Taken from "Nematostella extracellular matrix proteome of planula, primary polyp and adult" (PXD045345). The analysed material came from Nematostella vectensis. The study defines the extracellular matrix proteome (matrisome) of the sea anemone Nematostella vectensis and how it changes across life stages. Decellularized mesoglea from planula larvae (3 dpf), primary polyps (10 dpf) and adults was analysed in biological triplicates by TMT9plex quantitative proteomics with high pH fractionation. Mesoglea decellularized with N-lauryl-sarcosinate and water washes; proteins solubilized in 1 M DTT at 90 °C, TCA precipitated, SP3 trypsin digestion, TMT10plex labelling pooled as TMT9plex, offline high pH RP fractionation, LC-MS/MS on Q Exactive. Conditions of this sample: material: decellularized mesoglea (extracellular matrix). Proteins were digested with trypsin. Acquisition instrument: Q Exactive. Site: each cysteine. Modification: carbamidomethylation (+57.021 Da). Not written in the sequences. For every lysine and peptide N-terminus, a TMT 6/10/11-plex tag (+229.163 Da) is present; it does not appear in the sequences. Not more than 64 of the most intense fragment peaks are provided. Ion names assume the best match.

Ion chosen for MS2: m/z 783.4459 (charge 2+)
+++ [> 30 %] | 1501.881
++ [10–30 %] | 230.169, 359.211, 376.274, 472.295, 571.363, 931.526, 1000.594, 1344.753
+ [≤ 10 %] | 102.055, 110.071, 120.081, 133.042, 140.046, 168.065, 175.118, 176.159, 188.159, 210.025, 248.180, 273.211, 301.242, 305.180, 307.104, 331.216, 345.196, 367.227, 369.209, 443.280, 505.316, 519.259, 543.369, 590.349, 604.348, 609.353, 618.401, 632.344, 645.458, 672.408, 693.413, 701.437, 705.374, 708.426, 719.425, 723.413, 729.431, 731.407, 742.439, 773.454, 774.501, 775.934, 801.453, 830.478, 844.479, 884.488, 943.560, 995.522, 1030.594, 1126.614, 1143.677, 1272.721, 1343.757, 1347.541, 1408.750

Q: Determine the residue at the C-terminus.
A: K, lysine.

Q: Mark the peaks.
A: 102.06 [Imm-E], 230.17 [intact tag], 331.22 [a1], 359.21 [b1], 376.27 [y1], 472.30 [b2], 505.32 [y2], 543.37 [a3], 571.36 [b3], 618.40 [y3], 672.41 [b4], 701.44 [y4-CH4SO], 773.45 [a5], 801.45 [b5], 830.48 [y5-CH4SO], 884.49 [b6-CH4SO], 931.53 [y6-CH4SO], 995.52 [y6], 1030.59 [y7-CH4SO], 1126.61 [b8-CH4SO], 1143.68 [y8-CH4SO]

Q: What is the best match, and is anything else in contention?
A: ELVTEM[Oxidation]IEK
Chance of being right: 0.99
Competing matches: none close